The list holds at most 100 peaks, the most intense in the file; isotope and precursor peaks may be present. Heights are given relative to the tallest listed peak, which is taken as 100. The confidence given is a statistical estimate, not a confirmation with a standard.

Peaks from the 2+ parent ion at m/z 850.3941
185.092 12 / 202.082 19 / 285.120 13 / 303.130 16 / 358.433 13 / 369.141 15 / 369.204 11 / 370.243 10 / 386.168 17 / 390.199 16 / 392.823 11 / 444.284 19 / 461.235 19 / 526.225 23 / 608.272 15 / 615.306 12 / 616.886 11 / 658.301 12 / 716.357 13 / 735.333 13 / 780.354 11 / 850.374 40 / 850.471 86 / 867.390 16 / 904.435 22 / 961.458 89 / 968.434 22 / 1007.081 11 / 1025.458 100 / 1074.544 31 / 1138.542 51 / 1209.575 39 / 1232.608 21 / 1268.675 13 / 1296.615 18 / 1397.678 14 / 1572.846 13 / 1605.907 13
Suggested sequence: SNTTSALGTSTAM[Oxidation]ANEK
Match probability: 99%
Calculated mass: 1698.7730 Da; Intensity explained: 63%; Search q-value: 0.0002; Source protein: mRNA export factor GLE2 (GLE2, P40066); Position in protein: 7-23; Taxon: Saccharomyces cerevisiae; Order not fixed by the main ion series: S1-N2, T11-A12, N15-K17
Assignments: 202.08: b2+, 285.12: b3-H2O+, 303.13: b3+, 386.17: b4-H2O+, 390.20: y3+, 461.24: y4+, 608.27: y5+, 615.31: y6-CH4SO+, 658.30: b7-NH3+, 716.36: y7-CH4SO+, 780.35: y7+, 867.39: y8+, 904.44: y9-CH4SO+, 961.46: y10-CH4SO+, 968.43: y9+, 1025.46: y10+, 1074.54: y11-CH4SO+, 1138.54: y11+, 1209.58: y12+, 1232.61: y13-CH4SO+, 1296.62: y13+

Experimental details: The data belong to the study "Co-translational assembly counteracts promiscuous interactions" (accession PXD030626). Sampled organism(s): Saccharomyces cerevisiae. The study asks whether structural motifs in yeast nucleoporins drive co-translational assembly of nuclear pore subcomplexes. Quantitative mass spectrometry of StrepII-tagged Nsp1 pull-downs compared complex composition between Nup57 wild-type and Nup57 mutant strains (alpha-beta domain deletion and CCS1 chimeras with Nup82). Conditions of this sample: material: affinity pull-down eluate. The protease here was trypsin. The peptides were measured on Orbitrap Fusion Lumos. Fragment peaks have been charge-reduced to 1+ wherever their charge could be determined.